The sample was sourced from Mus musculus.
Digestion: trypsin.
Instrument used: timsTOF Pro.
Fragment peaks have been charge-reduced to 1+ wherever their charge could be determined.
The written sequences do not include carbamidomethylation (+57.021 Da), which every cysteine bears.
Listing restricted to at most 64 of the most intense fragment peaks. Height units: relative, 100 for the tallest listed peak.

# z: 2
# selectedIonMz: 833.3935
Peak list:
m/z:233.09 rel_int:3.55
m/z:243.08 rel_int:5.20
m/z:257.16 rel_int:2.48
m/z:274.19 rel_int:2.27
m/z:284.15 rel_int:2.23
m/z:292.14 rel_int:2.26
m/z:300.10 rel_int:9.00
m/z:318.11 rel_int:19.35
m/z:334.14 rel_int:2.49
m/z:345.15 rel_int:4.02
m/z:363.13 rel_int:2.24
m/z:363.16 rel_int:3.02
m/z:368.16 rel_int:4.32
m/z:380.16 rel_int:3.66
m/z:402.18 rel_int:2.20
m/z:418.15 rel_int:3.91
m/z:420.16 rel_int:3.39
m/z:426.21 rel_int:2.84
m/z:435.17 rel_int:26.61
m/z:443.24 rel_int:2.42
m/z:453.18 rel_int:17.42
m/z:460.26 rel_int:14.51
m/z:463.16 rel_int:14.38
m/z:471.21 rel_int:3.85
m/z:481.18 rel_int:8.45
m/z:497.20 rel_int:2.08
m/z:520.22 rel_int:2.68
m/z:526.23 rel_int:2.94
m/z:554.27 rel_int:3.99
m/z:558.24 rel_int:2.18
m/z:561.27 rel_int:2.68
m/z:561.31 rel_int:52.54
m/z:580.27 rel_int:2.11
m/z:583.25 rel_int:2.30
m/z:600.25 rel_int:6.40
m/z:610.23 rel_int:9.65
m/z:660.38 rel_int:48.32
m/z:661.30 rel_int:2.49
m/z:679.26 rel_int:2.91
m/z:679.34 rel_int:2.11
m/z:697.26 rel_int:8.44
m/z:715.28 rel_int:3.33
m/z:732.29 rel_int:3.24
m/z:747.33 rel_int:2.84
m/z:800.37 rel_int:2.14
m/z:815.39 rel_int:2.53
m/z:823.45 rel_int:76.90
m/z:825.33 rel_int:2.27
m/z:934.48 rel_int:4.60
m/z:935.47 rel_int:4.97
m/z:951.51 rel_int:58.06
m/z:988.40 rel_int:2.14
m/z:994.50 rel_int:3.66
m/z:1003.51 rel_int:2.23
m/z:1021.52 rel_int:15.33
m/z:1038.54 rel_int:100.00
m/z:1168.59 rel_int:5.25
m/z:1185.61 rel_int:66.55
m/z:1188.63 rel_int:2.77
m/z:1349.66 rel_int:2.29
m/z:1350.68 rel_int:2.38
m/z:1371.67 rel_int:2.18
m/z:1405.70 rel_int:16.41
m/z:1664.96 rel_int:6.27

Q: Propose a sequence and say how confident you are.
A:
* EMGYFSQYVTWVR (near certain, 99%)

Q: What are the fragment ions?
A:
- 274.19: y2
- 460.26: y3
- 561.31: y4
- 660.38: y5
- 823.45: y6
- 951.51: y7
- 1038.54: y8
- 1185.61: y9
- 1405.70: y11
- 318.11: b3
- 481.18: b4
- 715.28: b6
- 257.16: y2-NH3
- 443.24: y3-NH3
- 934.48: y7-NH3
- 1021.52: y8-NH3
- 1168.59: y9-NH3
- 243.08: b2-H2O
- 300.10: b3-H2O
- 463.16: b4-H2O
- 610.23: b5-H2O
- 697.26: b6-H2O
- 825.33: b7-H2O
- 988.40: b8-H2O
- 233.09: a2
- 453.18: a4
- 368.16: internal GYF
- 526.23: internal YFSQ

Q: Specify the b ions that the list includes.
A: b3, b4 and b6.

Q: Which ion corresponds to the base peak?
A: The peak at m/z 1038.54 belongs to y8, i.e. the last 8 residues (SQYVTWVR), charge 1+.